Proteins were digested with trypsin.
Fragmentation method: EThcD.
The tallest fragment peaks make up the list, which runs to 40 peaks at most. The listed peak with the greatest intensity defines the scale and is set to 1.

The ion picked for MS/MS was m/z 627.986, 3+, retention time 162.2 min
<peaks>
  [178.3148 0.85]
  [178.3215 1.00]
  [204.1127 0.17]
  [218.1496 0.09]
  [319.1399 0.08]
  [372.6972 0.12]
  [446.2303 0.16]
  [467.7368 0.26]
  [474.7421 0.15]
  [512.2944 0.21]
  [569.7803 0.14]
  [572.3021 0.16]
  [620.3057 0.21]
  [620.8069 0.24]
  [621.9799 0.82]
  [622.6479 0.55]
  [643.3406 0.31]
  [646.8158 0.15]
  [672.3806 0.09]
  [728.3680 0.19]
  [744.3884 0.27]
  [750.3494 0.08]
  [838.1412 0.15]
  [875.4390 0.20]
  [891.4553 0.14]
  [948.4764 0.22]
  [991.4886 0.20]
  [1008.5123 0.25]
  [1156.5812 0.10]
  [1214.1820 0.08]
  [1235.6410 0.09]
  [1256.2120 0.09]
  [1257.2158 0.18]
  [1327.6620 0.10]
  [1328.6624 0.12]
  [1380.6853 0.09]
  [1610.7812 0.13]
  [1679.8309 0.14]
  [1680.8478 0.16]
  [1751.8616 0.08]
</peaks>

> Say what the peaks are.
y2 (218.1496), y6 (572.3021), y7 (643.3406), y8 (744.3884), y8 2+ (372.6972), y9 (891.4553), y9 2+ (446.2303), y10 (948.4764), y10 2+ (474.7421), z8 (728.3680), z9 (875.4390), z14 (1380.6853), z17 (1679.8309), b6 (750.3494), b9 (991.4886), c1 (204.1127), c2 (319.1399), c9 (1008.5123), c12 (1327.6620), c15 (1610.7812), z17+H (1680.8478), p-H2O 3+ (621.9799), c12 iso1 (1328.6624)

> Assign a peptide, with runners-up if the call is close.
WDLATYIAGFTADPAAAK
Chance of being right: 0.99
Close rivals: nothing close

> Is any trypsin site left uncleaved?
Missed sites: 0.

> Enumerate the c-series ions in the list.
c1, c2, c9, c12 and c15.

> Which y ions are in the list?
y2, y6, y7, y8, y9 and y10.